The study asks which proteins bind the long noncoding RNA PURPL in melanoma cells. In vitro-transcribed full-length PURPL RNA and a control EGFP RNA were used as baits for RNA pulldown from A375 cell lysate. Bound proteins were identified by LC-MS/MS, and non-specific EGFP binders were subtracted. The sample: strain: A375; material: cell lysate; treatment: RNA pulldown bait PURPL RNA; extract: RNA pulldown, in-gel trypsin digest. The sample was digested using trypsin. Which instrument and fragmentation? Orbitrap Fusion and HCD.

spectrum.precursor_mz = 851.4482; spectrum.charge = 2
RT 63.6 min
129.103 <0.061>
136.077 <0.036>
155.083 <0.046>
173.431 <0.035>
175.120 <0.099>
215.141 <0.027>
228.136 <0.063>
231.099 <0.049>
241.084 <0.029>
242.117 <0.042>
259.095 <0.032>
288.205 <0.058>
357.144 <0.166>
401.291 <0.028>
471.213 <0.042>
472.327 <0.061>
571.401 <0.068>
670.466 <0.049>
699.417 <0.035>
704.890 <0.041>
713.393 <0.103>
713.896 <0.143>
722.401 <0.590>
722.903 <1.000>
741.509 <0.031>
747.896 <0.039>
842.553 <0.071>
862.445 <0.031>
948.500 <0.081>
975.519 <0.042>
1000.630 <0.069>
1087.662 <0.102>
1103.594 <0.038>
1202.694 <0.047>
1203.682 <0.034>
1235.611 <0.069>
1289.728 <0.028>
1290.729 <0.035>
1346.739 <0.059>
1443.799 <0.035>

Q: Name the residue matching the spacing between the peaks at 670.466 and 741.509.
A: Gap of 71.043 observed, consistent with residue mass 71.037 for alanine (A).

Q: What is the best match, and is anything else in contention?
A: EEPGSDSGTTAVVALIR [firm]

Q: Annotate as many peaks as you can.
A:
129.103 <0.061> ?
136.077 <0.036> ?
155.083 <0.046> PG internal
173.431 <0.035> ?
175.120 <0.099> y1
215.141 <0.027> ?
228.136 <0.063> ?
231.099 <0.049> a2
241.084 <0.029> b2-H2O
242.117 <0.042> PGS internal
259.095 <0.032> b2
288.205 <0.058> y2
357.144 <0.166> PGSD internal
401.291 <0.028> y3
471.213 <0.042> ?
472.327 <0.061> y4
571.401 <0.068> y5
670.466 <0.049> y6
699.417 <0.035> ?
704.890 <0.041> ?
713.393 <0.103> y15-H2O++
713.896 <0.143> y15-NH3++
722.401 <0.590> y15++
722.903 <1.000> y15++ isotope
741.509 <0.031> y7
747.896 <0.039> ?
842.553 <0.071> y8
862.445 <0.031> ?
948.500 <0.081> ?
975.519 <0.042> ?
1000.630 <0.069> y10
1087.662 <0.102> y11
1103.594 <0.038> ?
1202.694 <0.047> y12
1203.682 <0.034> ?
1235.611 <0.069> ?
1289.728 <0.028> y13
1290.729 <0.035> y13 isotope
1346.739 <0.059> y14
1443.799 <0.035> y15